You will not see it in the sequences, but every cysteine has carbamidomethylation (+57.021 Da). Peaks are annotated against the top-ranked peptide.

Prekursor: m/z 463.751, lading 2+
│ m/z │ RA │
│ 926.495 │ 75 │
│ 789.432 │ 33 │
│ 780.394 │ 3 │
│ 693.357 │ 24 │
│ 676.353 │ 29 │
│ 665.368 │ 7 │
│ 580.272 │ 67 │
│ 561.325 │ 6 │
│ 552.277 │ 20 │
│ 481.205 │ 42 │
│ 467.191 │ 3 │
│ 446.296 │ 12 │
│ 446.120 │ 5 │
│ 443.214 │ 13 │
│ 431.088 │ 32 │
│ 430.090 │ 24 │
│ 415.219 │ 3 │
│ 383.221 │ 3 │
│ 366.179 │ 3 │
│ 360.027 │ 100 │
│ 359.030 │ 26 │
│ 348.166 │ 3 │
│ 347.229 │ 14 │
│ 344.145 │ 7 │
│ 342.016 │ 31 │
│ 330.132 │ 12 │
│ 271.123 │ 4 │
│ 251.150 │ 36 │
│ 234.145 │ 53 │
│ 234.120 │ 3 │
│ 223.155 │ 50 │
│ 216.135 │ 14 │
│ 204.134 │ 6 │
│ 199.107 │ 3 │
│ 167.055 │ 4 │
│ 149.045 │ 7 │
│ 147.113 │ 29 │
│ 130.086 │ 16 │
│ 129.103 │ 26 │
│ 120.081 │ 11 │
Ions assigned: 129.103 = y1-H2O, 130.086 = y1-NH3, 147.113 = y1, 216.135 = y2-H2O, 223.155 = a2, 234.145 = y2, 251.150 = b2, 330.132 = internal-DDV, 344.145 = internal-IDD, 347.229 = y3, 348.166 = b3-H2O, 366.179 = b3, 415.219 = internal-DVLS, 443.214 = internal-IDDV, 446.296 = y4, 481.205 = b4, 552.277 = a5, 561.325 = y5, 580.272 = b5, 676.353 = y6, 693.357 = b6, 780.394 = b7, 789.432 = y7, 926.495 = parent
ID: HIDDVLSK (99%)
Monoisotopic mass: 925.4869 Da
Bond coverage: 7 of 7
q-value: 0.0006
Protein match: 28S ribosomal protein S22, mitochondrial (LOC113491756, A0A7E5V8U9)
Protein's organism: Trichoplusia ni
Stretches of unproven order: none

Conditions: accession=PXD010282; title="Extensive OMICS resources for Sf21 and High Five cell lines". Species listed for the study: Spodoptera frugiperda and Trichoplusia ni. Conditions of this sample: strain: High Five; material: cells; extract: tryptic peptides, high pH reversed-phase prefractionated; method: MaxQuant Andromeda peak list, HCD FTMS. Proteolysis was carried out with trypsin. Where isotope peaks gave a fragment's charge, it was converted to its singly charged m/z.